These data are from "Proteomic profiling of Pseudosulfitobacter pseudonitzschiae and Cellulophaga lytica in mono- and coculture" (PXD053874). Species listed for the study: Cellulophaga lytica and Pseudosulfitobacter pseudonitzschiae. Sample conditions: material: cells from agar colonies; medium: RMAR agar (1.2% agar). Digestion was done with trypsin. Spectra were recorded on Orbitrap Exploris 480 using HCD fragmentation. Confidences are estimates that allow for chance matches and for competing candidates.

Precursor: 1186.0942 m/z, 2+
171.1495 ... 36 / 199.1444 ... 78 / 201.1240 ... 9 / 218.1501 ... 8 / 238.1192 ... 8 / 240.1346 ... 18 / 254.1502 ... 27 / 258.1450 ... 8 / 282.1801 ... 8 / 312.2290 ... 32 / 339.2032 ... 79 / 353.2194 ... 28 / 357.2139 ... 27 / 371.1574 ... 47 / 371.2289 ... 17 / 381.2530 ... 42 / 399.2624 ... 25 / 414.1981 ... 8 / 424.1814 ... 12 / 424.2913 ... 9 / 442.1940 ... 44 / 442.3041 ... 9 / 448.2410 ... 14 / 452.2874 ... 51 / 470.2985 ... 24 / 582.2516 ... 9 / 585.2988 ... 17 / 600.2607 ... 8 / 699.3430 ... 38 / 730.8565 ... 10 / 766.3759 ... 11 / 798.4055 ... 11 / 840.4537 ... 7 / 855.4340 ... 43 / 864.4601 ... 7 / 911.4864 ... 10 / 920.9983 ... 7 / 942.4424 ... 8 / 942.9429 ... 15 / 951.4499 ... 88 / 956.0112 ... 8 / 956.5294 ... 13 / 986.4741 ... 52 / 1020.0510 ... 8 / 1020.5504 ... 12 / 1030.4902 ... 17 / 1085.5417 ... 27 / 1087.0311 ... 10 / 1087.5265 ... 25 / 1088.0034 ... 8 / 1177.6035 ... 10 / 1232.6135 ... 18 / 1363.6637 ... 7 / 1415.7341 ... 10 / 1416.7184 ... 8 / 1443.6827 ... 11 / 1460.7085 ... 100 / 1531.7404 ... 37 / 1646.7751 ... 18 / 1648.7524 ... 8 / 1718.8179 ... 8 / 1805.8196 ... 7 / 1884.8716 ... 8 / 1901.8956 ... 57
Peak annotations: 218.15 [y_2 +AK], 448.24 [y_4 +TE], 585.30 [y_5 +H], 699.34 [y_6 +N], 798.41 [y_7 +V], 855.43 [y_8 +G], 986.47 [y_9 +M], 1085.54 [y_10 +V], 1232.61 [y_11 +F], 1363.66 [y_12 +M], 1460.71 [y_13 +P], 730.86 [y_13++], 1531.74 [y_14 +A], 766.38 [y_14++], 1646.78 [y_15 +D], 1901.90 [y_18 +PSA], 951.45 [y_18++], 1030.49 [y_20++ +SA], 1087.03 [y_21++ +I], 199.14 [b_2 +VV], 312.23 [b_3 +I], 399.26 [b_4 +S], 470.30 [b_5 +A], 840.45 [b_9], 911.49 [b_10 +A], 201.12 [y_2-NH3], 1443.68 [y_13-NH3], 1884.87 [y_18-NH3], 942.44 [y_18-H2O++], 942.94 [y_18-NH3++], 381.25 [b_4-H2O], 452.29 [b_5-H2O], 171.15 [a_2], 442.30 [a_5], 371.16 [PSAD internal], 371.23 [VISA internal], 442.19 [PSADA internal], 1087.53 [y_21++ 13C]
Candidate peptides: {"VVISAPSADAPMFVMGVNHTEAK": 0.99}
Modifications: none | Chemical formula: C104H167N27O32S2 | Cleavages seen: 17 of 22 | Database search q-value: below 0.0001 | Organism: Cellulophaga lytica | Measured neutral mass: 2370.174 Da | Residues the ladder does not order: P6-A8, T20-E21, A22-K23